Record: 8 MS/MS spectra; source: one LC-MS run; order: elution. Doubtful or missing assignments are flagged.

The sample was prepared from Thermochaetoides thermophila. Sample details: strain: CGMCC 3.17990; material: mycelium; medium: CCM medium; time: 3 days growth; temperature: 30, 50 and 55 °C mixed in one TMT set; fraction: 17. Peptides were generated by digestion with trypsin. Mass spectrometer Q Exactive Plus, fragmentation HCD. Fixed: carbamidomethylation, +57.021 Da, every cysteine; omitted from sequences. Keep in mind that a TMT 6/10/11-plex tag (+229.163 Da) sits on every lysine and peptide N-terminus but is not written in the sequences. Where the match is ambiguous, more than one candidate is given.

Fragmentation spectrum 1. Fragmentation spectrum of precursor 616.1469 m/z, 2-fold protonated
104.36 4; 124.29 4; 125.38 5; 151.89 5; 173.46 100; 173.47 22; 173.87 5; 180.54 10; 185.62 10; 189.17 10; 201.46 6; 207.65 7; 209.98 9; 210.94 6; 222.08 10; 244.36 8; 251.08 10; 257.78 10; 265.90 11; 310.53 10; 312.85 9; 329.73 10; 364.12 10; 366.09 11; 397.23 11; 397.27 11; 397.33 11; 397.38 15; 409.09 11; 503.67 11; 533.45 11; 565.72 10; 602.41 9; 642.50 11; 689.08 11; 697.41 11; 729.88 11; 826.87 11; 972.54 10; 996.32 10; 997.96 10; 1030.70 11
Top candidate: none found

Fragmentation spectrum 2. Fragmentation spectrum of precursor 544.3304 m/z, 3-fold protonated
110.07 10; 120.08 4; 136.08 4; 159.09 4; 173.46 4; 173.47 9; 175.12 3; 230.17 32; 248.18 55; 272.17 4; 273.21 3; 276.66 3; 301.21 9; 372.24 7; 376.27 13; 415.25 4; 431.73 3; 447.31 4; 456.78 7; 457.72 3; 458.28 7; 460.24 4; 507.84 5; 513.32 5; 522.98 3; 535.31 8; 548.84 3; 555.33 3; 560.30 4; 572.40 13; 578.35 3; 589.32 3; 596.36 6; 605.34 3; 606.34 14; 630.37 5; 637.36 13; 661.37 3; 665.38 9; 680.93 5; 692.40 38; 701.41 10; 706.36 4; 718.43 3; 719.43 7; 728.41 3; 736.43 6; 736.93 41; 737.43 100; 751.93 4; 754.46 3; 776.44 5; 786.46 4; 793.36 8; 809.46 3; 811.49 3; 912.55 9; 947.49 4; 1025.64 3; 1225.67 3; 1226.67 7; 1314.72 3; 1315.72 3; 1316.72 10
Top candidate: not identified

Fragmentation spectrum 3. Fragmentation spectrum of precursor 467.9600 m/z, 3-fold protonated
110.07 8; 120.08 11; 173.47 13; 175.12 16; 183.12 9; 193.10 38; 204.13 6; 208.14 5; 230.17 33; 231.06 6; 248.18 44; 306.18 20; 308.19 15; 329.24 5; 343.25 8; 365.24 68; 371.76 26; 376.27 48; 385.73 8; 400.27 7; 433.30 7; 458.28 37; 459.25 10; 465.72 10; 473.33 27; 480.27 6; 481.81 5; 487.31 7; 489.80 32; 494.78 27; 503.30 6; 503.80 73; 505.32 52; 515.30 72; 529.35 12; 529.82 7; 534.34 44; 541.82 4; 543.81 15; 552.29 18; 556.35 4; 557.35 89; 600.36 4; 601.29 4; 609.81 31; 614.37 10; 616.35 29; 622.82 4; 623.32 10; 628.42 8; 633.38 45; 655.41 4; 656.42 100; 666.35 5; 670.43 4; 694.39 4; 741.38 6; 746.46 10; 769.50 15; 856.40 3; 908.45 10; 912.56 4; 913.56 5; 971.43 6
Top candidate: VEVVIQEK 98%
Peak assignments:
- cleaved tag, 230.17
- y3-H2O++, 308.19
- b1, 329.24
- y1, 376.27
- b2, 458.28
- y2-H2O, 487.31
- y2, 505.32
- a3, 529.35
- b3, 557.35
- y3-NH3, 616.35
- a4, 628.42
- y3, 633.38
- b4, 656.42
- y4, 746.46
- b5, 769.50

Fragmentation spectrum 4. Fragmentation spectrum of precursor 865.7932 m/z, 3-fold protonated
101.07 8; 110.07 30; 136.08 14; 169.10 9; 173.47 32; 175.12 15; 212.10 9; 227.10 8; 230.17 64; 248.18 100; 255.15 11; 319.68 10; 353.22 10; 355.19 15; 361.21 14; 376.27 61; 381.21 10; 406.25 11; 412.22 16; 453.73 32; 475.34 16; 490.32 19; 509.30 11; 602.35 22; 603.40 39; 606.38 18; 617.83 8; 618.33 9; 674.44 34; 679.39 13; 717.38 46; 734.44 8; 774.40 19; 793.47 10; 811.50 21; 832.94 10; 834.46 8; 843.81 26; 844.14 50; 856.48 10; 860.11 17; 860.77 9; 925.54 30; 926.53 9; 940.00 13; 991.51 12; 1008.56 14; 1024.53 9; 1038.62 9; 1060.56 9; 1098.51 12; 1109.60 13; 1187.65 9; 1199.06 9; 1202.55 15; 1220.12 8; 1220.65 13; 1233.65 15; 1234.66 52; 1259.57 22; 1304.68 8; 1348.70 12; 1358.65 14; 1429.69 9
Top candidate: unknown

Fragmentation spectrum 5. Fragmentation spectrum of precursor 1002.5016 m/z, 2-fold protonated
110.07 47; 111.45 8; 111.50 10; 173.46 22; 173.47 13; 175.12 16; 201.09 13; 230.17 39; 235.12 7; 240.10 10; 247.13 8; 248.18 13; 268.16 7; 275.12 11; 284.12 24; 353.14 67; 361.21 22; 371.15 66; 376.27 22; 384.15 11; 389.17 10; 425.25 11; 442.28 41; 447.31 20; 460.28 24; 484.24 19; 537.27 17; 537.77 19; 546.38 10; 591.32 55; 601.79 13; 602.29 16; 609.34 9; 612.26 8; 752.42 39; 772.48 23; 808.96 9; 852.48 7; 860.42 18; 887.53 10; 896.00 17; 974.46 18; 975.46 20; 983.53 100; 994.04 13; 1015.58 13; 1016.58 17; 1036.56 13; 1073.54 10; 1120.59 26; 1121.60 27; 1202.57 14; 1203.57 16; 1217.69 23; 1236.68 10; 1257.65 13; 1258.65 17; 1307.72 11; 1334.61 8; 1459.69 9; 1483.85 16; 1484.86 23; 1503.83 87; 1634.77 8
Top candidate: unidentified

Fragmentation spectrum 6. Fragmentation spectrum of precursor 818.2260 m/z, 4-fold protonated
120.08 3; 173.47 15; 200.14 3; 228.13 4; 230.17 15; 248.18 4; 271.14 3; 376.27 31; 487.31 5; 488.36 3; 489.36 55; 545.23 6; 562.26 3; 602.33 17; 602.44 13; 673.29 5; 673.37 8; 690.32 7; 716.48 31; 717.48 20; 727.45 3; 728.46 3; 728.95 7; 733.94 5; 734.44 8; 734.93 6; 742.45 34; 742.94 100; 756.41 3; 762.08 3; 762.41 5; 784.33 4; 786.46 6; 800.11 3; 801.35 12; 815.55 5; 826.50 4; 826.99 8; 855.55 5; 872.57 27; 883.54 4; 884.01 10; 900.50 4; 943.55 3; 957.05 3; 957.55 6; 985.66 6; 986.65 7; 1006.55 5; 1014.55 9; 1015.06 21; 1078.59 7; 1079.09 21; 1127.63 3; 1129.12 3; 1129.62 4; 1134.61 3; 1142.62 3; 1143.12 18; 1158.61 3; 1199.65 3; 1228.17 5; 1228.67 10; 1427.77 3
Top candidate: no confident match

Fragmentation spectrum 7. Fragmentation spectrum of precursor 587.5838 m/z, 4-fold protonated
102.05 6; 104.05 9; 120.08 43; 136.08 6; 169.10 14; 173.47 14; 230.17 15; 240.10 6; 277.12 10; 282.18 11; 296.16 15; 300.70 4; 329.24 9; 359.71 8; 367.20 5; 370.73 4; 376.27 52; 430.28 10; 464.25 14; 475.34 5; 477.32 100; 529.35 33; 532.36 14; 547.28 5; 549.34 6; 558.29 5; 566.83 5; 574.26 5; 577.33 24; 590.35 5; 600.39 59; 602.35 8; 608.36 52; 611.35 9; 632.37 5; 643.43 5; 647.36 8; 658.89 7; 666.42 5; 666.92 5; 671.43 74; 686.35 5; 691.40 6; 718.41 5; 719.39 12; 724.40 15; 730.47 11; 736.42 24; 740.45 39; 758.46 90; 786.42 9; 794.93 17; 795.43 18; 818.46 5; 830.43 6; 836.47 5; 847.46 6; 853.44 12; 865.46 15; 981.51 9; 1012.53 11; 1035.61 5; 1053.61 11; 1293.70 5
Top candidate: unknown

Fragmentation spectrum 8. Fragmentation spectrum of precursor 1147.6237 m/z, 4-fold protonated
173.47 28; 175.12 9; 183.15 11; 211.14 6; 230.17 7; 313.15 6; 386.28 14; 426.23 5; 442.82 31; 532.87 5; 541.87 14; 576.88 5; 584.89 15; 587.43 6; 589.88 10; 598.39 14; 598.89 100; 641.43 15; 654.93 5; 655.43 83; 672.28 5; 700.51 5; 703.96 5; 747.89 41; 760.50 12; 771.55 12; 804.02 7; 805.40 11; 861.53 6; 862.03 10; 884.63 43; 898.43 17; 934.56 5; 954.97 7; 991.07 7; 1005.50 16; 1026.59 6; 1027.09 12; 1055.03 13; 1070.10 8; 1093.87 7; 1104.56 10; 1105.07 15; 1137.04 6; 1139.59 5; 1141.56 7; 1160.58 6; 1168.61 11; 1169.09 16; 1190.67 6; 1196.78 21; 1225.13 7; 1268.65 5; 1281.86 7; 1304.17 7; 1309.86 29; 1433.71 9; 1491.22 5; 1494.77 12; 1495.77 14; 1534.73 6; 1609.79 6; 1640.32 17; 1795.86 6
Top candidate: unknown